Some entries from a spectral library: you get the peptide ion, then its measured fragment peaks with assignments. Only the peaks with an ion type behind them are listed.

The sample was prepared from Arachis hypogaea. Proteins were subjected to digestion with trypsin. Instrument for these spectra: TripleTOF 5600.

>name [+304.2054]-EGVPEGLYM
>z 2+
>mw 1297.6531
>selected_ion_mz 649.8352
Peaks
136.08 <100> "Y immonium"
150.06 <11> "y1"
284.12 <37> "int(PEG)"
305.21 <41> "whole tag"
313.13 <19> "y2"
434.26 <25> "b1"
491.28 <74> "b2"
562.35 <39> "a3"
590.35 <96> "b3"
855.46 <10> "b6-H2O"
873.45 <18> "b6"
986.55 <19> "b7"
END
Conf.: 0.99

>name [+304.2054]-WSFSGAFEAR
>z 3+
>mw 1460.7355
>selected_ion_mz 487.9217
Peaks
159.09 <89> "W immonium"
175.12 <86> "y1"
246.16 <75> "y2"
375.21 <25> "y3"
522.26 <47> "y4"
550.33 <36> "a2"
578.32 <36> "b2"
650.34 <36> "y6"
737.35 <100> "y7"
884.44 <27> "y8"
END
Conf.: 0.99

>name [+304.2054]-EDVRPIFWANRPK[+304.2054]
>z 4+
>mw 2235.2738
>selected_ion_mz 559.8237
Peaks
112.09 <4> "R-NH3 immonium"
159.09 <14> "W immonium"
183.15 <11> "int(PI-CO)"
211.14 <7> "int(PI)"
256.18 <6> "int(VR)"
305.21 <9> "whole tag"
434.25 <26> "b1"
451.32 <22> "y1"
548.37 <14> "y2"
549.28 <100> "b2"
563.34 <48> "y11^3+"
787.42 <5> "b4-NH3"
804.45 <6> "b4"
1075.62 <4> "y6"
1161.65 <4> "b7"
1222.69 <8> "y7"
1432.83 <17> "y9"
END
Conf.: 0.99

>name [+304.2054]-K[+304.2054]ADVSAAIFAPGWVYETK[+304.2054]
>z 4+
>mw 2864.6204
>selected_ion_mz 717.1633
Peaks
136.08 <21> "Y immonium"
159.09 <48> "W immonium"
341.16 <23> "int(PGW)"
440.23 <4> "int(PGWV)"
451.32 <29> "y1"
552.36 <18> "y2"
663.40 <5> "y3-H2O"
681.40 <14> "y3"
844.47 <26> "y4"
923.58 <23> "b3"
943.54 <9> "y5"
1022.66 <6> "b4"
1091.66 <7> "b5-H2O"
1109.68 <12> "b5"
1162.70 <8> "b6-H2O"
1180.72 <33> "b6"
1251.75 <100> "b7"
1364.83 <58> "b8"
1511.90 <38> "b9"
1582.95 <41> "b10"
1736.99 <7> "b12"
END
Conf.: 0.99